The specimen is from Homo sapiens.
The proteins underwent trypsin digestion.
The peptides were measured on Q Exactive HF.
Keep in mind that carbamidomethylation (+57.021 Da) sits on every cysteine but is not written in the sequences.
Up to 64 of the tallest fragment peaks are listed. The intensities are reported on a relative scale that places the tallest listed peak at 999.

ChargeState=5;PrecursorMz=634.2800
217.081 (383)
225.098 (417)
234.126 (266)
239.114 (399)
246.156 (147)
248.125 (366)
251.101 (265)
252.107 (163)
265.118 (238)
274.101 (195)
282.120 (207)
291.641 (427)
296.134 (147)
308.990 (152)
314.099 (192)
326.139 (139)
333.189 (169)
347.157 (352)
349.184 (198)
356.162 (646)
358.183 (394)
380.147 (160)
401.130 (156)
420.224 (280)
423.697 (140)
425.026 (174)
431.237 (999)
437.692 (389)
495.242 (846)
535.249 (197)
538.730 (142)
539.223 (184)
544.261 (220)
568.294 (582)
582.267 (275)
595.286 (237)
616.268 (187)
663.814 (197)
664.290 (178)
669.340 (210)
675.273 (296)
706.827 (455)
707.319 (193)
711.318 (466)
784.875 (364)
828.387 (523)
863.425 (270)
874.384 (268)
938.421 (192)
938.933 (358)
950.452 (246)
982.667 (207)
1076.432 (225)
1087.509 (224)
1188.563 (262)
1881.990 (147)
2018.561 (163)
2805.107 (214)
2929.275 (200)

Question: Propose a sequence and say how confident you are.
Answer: RGSGHSEYSDSEGYSGVSHTHSGHTHGQAR, firm, 99%

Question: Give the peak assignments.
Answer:
* 217.081 = int(SE)
* 225.098 = int(HS)
* 239.114 = int(HT)
* 246.156 = y2
* 248.125 = b5++
* 251.101 = int(YS)
* 274.101 = int(SEG)
* 282.120 = int(SGH)
* 291.641 = b6++
* 296.134 = int(GHT)
* 347.157 = b7-H2O++
* 356.162 = b7++
* 358.183 = b4
* 380.147 = int(SEY)
* 423.697 = y8-NH3++
* 431.237 = y4
* 437.692 = b8++
* 495.242 = b5
* 535.249 = y10-H2O++
* 538.730 = b10++
* 544.261 = y10++
* 568.294 = y5
* 582.267 = b6
* 669.340 = y6
* 675.273 = b13++
* 706.827 = y13++
* 711.318 = b7
* 784.875 = y15++
* 828.387 = y16++
* 863.425 = y8
* 874.384 = b8
* 938.421 = y18++
* 950.452 = y9
* 1076.432 = b10
* 1087.509 = y10
* 1188.563 = y11

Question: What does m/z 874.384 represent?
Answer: m/z 874.384 is due to b8, that is, the first 8 residues (RGSGHSEY), charge 1+.

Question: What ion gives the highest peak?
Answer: At m/z 431.237: y4, corresponding to the last 4 residues (GQAR), charge 1+.

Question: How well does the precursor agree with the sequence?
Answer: The expected m/z is 634.2790, making the error +1.6 ppm.